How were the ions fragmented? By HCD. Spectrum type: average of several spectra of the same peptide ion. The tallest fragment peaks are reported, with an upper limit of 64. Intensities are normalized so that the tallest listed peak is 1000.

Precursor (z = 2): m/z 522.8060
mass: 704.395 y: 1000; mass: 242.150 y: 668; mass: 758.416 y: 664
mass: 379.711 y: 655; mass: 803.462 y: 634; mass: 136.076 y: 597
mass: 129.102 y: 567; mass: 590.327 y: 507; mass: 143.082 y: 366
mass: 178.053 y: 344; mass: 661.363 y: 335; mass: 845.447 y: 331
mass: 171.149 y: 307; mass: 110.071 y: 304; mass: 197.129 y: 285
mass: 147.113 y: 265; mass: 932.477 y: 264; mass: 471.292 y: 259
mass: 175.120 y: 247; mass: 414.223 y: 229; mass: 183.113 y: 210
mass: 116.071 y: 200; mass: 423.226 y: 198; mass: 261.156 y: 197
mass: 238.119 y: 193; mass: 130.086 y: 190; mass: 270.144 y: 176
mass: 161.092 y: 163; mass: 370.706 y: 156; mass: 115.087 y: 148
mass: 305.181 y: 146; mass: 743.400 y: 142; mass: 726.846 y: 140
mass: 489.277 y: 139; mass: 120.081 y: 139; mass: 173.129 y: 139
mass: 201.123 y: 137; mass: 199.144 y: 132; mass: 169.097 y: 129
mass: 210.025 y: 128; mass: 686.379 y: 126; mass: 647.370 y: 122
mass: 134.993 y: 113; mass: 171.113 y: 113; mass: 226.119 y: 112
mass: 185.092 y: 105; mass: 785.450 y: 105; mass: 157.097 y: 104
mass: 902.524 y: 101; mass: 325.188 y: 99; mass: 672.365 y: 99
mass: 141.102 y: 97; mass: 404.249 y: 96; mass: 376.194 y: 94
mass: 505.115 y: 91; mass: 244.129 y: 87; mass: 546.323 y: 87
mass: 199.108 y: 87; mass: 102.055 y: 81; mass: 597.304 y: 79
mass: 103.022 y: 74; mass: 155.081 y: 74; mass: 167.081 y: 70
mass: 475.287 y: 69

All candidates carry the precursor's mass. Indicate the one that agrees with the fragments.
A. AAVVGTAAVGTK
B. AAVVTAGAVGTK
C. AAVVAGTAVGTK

Pick A, AAVVGTAAVGTK.

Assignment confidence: near certain
Fragment assignments: 704.40 = y8 | 242.15 = b3 | 803.46 = y9 | 129.10 = y1-18 | 143.08 = b2 | 147.11 = y1 | 130.09 = y1-17 | 115.09 = a2 | 305.18 = y3 | 686.38 = y8-18 | 647.37 = y7 | 226.12 = int. TAA-18 | 785.45 = y9-18 | 902.52 = y10 | 404.25 = y4 | 244.13 = int. TAA | 546.32 = y6 | 475.29 = y5